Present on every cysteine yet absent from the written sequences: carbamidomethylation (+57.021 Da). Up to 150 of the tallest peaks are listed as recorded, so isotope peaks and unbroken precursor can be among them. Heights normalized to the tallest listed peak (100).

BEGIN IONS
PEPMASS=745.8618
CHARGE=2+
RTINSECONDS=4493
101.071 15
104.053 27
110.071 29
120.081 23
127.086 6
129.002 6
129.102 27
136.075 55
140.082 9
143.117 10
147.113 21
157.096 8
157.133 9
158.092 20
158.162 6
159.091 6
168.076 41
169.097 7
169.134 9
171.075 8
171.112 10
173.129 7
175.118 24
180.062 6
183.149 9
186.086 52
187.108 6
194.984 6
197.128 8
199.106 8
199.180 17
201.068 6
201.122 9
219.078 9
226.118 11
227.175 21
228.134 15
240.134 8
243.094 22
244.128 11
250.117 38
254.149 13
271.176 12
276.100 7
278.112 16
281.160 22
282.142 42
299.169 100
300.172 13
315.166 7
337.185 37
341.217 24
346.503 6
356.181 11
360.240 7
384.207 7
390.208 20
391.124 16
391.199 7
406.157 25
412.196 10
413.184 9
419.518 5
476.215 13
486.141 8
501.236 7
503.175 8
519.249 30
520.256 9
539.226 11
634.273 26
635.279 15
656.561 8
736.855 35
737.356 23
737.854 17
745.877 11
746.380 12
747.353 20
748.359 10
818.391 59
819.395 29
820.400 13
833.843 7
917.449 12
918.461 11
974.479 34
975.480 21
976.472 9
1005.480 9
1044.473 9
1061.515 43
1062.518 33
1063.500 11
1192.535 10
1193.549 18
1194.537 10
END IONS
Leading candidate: QGLMSGVALDEQSR (almost certain)
Formula: C60H103N19O23S
Bonds covered: 9 of 13
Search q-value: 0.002
Precursor neutral mass: 1489.709 Da
Matched peaks:
y1: 175.118
y3: 390.208
y4: 519.249
y5: 634.273
y7: 818.391
y9: 974.479
y10: 1061.515
b2: 186.086
b3: 299.169
y4-18: 501.236
b2-18: 168.076
b3-18: 281.160
b3-17: 282.142
b4-18: 412.196
b4-17: 413.184
a1: 101.071
a2: 158.092
a3: 271.176
precursor-18^2+: 736.855
internal GV-28: 129.102
internal GL-28: 143.117
internal GV: 157.096
internal GL: 171.112
internal MS-18: 201.068
internal MS: 219.078
internal SGV-18: 226.118
internal GVA: 228.134
internal SGV: 244.128
internal MSG: 276.100
internal SGVA: 315.166
internal GVAL: 341.217
imm(M): 104.053
b3 isotope: 300.172
y4 isotope: 520.256
y5 isotope: 635.279
precursor-18^2+ isotope: 737.356
precursor-18^2+ 2nd isotope: 737.854
y7 isotope: 819.395
y7 2nd isotope: 820.400
y9 isotope: 975.480
y10 isotope: 1062.518

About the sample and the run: The digesting enzyme was trypsin. Fragmentation was carried out by HCD, with Q Exactive as the instrument.